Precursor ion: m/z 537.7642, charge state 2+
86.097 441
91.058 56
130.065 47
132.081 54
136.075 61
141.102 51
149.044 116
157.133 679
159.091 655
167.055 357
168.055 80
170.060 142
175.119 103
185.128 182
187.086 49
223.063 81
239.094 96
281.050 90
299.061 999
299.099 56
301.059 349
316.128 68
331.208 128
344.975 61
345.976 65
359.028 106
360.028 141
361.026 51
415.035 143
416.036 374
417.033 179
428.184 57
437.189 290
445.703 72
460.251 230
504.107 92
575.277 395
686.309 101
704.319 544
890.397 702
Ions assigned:
- 175.119: y1
- 331.208: y3
- 460.251: y4
- 575.277: y5
- 704.319: y6
- 890.397: y7
- 445.703: y7++
- 185.128: b2
- 686.309: y6-H2O
- 437.189: y7-NH3++
- 157.133: a2
- 316.128: internal WE
- 86.097: L/I immonium
- 159.091: W immonium
Likeliest peptide: ALWEDEGVR
Match probability: 99%
Protein match: Guanine nucleotide-binding protein G(s) subunit alpha isoforms short (GNAS, P63092) | Organism: Homo sapiens | Precursor neutral mass: 1073.514 Da

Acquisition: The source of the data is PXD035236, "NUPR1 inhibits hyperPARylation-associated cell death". organism=Homo sapiens. Sample conditions: strain: MiaPaCa-2; material: cell lysate immunoprecipitate; genotype: GFP-NUPR1 overexpression; treatment: control (complete DMEM); time: 24 h; extract: anti-GFP immunoprecipitation (GFP-Trap). Peptides were generated by digestion with trypsin. Run on Q Exactive Plus, fragmented with HCD.